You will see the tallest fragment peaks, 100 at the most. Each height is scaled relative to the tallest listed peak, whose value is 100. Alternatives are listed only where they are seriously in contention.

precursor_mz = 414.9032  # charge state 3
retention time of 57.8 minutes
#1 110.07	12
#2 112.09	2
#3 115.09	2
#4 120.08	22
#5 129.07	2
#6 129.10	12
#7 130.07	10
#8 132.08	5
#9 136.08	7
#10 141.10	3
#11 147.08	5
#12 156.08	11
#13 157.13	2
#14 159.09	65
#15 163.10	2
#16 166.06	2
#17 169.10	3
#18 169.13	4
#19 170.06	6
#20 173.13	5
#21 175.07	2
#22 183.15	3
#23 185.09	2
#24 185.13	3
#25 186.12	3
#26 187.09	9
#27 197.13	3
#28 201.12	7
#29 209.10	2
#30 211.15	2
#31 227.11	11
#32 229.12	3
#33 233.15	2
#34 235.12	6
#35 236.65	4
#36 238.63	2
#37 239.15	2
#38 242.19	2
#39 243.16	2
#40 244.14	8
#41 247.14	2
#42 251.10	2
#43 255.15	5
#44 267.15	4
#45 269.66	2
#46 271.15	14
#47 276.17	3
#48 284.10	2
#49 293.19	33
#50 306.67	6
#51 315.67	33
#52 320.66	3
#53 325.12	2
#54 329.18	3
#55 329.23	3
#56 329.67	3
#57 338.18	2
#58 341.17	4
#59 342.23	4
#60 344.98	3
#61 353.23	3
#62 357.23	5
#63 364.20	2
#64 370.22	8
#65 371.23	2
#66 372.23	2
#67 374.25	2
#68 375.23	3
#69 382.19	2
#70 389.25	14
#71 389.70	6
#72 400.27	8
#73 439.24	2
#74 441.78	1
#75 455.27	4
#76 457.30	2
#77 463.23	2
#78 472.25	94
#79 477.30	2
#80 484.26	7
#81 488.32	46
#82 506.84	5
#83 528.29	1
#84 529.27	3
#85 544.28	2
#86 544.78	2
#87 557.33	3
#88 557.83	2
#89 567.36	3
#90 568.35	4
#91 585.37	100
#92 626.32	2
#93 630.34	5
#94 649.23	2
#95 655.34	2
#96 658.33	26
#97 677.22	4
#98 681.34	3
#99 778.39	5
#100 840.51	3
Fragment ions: 112.09 Imm-R-NH3; 159.09 Imm-W; 169.13 int(PV-CO); 186.12 y3-H2O++; 197.13 int(PV); 201.12 int(LD-CO); 227.11 b2-NH3; 229.12 int(LD); 233.15 y2; 244.14 b2; 293.19 y5++; 320.66 b5-H2O++; 329.23 a3; 329.67 b5++; 353.23 int(PVR); 357.23 b3; 372.23 y3-NH3; 389.25 y3; 472.25 b4; 488.32 y4; 567.36 y5-H2O; 568.35 y5-NH3; 585.37 y5; 630.34 a5; 658.33 b5
ID: SRLDWPVRTL
Confidence: 99%
Modified residues: none; Monoisotopic mass: 1241.6881 Da; Precursor error: -0.2 ppm; Bonds covered: 7 of 9; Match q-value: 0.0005; Protein match: THO complex subunit 3 (THOC3, Q96J01); Location: 263-272; Neutral mass: 1241.688 Da

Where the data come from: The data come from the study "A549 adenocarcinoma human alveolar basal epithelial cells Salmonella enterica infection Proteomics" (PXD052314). The study's record names Escherichia coli and Homo sapiens. Experimental condition: strain: A549; material: cells. Keep in mind that nobody digested this sample with a protease before measuring it. Acquisition details: instrument Orbitrap Exploris 480, fragmentation HCD.